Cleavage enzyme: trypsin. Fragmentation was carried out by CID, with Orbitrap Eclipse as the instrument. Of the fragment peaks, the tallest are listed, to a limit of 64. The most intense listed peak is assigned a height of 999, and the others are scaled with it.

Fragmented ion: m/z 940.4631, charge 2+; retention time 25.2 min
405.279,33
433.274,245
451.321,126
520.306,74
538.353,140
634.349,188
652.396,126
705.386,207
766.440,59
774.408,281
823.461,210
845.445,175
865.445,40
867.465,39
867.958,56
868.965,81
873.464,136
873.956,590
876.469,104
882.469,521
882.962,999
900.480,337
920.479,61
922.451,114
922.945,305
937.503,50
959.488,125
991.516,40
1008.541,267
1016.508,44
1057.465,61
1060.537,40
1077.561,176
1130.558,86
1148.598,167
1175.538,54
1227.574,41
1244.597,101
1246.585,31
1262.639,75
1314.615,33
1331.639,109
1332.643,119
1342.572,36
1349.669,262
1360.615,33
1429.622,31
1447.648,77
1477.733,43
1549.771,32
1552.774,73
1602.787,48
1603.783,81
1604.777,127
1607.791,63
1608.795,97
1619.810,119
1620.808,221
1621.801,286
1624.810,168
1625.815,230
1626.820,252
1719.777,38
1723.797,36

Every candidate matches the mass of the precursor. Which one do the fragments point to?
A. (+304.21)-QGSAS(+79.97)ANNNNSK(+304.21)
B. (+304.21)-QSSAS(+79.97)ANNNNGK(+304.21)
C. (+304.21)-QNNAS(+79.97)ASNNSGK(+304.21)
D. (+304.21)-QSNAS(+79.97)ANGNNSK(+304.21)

Option D. A count of matched b and y ions gives 8 for A, 6 for B, 6 for C and 17 for D.

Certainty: 99%
Ion assignments:
451.321 y1+
538.353 y2+
652.396 y3+
766.440 y4+
823.461 y5+
937.503 y6+
1008.541 y7+
1175.538 y8+
1246.585 y9+
1360.615 y10+
1447.648 y11+
433.274 b1+
520.306 b2+
634.349 b3+
705.386 b4+
1057.465 b7+
1342.572 b10+
920.479 y6-NH3+
991.516 y7-NH3+
1077.561 y8-H3PO4+
1148.598 y9-H3PO4+
1262.639 y10-H3PO4+
1349.669 y11-H3PO4+
774.408 b5-H3PO4+
845.445 b6-H3PO4+
959.488 b7-H3PO4+
1016.508 b8-H3PO4+
1130.558 b9-H3PO4+
1244.597 b10-H3PO4+
1331.639 b11-H3PO4+
405.279 a1+
1332.643 b11-H3PO4+ isotope